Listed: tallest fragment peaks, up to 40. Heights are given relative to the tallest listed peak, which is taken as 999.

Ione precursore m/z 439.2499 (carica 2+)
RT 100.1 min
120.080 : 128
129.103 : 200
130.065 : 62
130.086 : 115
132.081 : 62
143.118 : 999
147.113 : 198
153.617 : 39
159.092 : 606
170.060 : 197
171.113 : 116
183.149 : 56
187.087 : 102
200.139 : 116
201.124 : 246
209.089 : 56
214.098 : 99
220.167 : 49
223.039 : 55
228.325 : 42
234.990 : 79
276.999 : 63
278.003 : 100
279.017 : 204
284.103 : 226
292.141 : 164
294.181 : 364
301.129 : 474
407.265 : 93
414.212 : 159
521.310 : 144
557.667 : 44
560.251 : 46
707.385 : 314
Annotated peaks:
y1+ +K 147.11
y2+ +F 294.18
y3+ +I 407.27
y4+ +N 521.31
y5+ +W 707.39
b2+ +GL 171.11
y1-H2O+ 129.10
y1-NH3+ 130.09
a2+ 143.12
internal WN 301.13
internal LWN 414.21
immonium F 120.08
immonium W 159.09
Likeliest peptide: GLWNIFK
Est. probability: 98%
Other contenders: -
Modified residues: none
Elemental formula: C44H64N10O9
Calculated mass: 876.4858 Da
Explained intensity: 65%
Backbone bonds with an ion: 5 of 6
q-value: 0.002
Residues whose order the peaks leave open: G1-L2

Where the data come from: The sample: organism: Clostridium kluyveri-dominated enrichment culture; material: cell pellet; medium: mineral medium. The proteins underwent trypsin digestion. Recorded with HCD fragmentation (instrument: Q Exactive).